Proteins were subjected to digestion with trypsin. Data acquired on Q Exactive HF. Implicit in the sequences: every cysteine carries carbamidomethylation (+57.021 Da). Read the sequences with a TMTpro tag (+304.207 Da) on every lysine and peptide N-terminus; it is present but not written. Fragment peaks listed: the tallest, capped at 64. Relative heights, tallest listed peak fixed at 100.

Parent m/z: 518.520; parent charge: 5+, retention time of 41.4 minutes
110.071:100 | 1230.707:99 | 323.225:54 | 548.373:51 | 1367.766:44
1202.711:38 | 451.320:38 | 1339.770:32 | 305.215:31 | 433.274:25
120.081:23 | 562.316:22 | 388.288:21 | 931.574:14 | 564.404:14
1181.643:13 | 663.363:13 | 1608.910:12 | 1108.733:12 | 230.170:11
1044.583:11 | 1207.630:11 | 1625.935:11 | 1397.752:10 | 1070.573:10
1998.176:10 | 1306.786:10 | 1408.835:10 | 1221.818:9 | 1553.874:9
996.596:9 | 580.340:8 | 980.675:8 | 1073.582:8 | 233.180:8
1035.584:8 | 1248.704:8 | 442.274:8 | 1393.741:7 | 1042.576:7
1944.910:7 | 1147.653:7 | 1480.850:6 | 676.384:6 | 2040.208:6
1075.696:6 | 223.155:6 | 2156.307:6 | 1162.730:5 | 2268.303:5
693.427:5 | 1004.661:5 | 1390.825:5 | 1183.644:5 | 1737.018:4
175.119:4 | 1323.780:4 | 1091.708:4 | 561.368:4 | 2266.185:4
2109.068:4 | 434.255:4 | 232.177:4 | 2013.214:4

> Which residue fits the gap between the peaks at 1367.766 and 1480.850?
Observed difference: 113.084. Matching residue: leucine or isoleucine (L/I). Residue mass: 113.084.

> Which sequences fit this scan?
QFLFRPHHIQKPK [high, 99%]

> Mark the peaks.
110.071 -> H immonium, 1230.707 -> b7, 548.373 -> y2, 1367.766 -> b8, 1202.711 -> a7, 451.320 -> y1, 1339.770 -> a8, 305.215 -> intact tag, 433.274 -> b1, 120.081 -> F immonium, 1608.910 -> b10, 1108.733 -> y4, 1221.818 -> y5, 996.596 -> b5, 580.340 -> b2, 980.675 -> y3, 1480.850 -> b9, 2156.307 -> y12, 693.427 -> b3, 1091.708 -> y4-NH3, 561.368 -> internal QK